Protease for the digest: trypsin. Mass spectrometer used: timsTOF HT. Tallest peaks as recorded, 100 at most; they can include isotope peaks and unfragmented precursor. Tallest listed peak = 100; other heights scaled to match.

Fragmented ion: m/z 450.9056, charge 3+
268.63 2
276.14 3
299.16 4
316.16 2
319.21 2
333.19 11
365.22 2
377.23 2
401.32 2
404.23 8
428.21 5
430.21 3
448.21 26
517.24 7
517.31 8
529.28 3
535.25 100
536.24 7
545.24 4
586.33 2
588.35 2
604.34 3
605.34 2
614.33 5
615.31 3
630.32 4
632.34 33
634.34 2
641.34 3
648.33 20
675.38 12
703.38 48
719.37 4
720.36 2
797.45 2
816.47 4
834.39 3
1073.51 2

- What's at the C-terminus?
  It is arginine (R).

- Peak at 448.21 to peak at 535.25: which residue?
  Gap 87.04: serine (S), residue mass 87.03.

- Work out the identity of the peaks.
  316.16 b3-NH3, 333.19 b3, 404.23 b4, 430.21 y4-H2O, 448.21 y4, 517.24 y5-H2O, 517.31 b5, 535.25 y5, 604.34 a6, 614.33 b6-H2O, 615.31 b6-NH3, 630.32 y6-H2O, 632.34 b6, 648.33 y6, 675.38 a7, 703.38 b7, 719.37 y7, 816.47 b8, 834.39 y8

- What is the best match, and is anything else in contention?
  KFGALDALSDSAR 0.99

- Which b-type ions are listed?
  b3, b4, b5, b6, b7 and b8.

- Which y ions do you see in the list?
  y4, y5, y6, y7 and y8.